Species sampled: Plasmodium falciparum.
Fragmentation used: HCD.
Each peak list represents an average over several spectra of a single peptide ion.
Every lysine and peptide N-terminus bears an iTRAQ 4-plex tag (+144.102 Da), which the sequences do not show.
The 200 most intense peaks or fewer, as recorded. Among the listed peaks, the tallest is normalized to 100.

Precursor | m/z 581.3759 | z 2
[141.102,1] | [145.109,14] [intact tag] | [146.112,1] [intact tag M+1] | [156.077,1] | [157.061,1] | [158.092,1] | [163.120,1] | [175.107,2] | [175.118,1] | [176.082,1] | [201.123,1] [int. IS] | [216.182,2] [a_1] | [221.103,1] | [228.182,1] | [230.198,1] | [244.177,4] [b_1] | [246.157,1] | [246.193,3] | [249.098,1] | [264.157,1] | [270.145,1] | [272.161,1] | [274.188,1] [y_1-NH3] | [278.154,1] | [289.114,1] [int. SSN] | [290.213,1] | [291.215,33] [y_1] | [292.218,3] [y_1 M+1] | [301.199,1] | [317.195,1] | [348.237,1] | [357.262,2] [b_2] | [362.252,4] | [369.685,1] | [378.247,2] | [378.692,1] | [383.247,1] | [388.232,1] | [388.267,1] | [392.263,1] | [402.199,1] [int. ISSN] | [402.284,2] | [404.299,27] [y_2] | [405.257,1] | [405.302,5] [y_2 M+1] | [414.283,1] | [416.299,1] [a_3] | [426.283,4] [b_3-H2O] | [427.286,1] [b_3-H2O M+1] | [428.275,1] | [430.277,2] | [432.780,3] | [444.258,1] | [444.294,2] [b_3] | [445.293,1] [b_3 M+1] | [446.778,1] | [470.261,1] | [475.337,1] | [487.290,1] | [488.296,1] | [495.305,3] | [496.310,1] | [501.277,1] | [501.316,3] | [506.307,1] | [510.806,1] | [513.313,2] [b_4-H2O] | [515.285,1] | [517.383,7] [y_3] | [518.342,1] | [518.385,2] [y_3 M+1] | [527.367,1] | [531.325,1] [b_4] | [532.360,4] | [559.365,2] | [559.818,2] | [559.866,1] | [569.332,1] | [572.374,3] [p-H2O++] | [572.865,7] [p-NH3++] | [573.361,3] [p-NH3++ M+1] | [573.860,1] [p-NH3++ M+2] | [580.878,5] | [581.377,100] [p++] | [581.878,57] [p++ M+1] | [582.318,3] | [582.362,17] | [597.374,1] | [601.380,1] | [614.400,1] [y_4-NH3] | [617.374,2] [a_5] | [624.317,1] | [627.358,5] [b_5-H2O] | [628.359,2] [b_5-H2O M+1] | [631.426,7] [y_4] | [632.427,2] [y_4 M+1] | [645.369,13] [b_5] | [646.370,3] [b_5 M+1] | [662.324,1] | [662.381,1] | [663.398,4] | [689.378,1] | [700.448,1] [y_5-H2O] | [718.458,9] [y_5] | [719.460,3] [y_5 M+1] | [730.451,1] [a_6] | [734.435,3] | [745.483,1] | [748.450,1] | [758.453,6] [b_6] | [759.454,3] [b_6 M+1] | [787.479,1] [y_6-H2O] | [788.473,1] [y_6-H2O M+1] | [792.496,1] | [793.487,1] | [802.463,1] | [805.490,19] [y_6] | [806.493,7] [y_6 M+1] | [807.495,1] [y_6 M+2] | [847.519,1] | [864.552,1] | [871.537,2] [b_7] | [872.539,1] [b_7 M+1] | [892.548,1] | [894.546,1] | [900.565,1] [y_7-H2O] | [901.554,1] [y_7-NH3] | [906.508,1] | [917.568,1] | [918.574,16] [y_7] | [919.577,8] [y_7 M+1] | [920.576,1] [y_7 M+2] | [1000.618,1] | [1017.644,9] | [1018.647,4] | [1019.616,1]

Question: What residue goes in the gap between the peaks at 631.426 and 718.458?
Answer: Observed 87.032, residue mass 87.032, matched to serine (S).

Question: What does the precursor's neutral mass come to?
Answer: 1160.737 Da, which is the difference m/z − 1.00728 multiplied by 2.

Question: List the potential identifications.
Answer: VISSNIIK [99%]

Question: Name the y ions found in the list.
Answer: y1, y2, y3, y4, y5, y6 and y7.

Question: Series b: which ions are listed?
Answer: b1, b2, b3, b4, b5, b6 and b7.

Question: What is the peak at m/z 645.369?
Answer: Peak m/z 645.369 -> b_5: the first 5 residues (VISSN), charge 1+.